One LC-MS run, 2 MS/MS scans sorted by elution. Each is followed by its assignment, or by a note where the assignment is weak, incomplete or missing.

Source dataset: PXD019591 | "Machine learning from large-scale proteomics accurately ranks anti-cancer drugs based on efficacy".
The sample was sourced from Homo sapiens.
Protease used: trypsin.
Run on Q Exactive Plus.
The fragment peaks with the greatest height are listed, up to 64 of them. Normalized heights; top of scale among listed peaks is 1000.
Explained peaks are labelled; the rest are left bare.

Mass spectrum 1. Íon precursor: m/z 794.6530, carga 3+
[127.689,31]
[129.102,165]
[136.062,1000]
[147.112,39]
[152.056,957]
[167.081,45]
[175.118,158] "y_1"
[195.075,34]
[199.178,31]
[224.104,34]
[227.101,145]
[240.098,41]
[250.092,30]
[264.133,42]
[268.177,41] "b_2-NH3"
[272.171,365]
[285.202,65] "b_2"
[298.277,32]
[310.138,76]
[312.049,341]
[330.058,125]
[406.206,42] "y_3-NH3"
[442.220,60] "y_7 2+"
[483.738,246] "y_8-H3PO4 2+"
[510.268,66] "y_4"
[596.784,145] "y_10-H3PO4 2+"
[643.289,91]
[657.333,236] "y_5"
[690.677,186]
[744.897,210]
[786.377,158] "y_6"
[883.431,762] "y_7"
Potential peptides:
1) KRPTS[Phospho]TSSS[Phospho]PET[Phospho]PEFSTFR (unlikely, 15%)
2) KRPTSTSS[Phospho]S[Phospho]PET[Phospho]PEFSTFR (unlikely, 15%)
3) KRPTSTS[Phospho]SS[Phospho]PET[Phospho]PEFSTFR (unlikely, 15%)
4) KRPT[Phospho]STSSS[Phospho]PET[Phospho]PEFSTFR (unlikely, 10%)

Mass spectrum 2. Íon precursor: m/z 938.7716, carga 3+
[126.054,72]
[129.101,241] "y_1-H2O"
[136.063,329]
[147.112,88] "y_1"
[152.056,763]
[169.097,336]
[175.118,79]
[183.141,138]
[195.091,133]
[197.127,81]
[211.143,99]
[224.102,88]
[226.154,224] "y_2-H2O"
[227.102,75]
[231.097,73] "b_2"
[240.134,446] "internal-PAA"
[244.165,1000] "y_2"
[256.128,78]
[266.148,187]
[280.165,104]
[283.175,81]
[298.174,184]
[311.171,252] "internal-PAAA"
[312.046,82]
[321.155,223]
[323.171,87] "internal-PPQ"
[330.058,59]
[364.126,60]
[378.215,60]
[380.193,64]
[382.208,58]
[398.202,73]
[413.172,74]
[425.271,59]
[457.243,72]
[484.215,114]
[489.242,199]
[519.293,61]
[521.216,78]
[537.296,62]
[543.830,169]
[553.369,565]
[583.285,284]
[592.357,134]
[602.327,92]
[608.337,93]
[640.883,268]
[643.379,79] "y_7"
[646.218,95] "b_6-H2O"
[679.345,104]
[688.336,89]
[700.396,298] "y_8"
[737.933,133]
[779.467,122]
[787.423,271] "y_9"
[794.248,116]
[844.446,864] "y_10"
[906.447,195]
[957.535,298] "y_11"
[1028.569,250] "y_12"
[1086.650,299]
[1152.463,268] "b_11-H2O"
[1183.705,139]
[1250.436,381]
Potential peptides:
1) TEN[Deamidated]GTC[Carbamidomethyl]PSPPQPLS[Phospho]PAAALGSGSAAAVPK (probable, 85%)
Mods: deamidation on N3, carbamidomethylation on C6 and phosphorylation on S14
Order taken from the database: T1-E2, N3-A17, S23-V27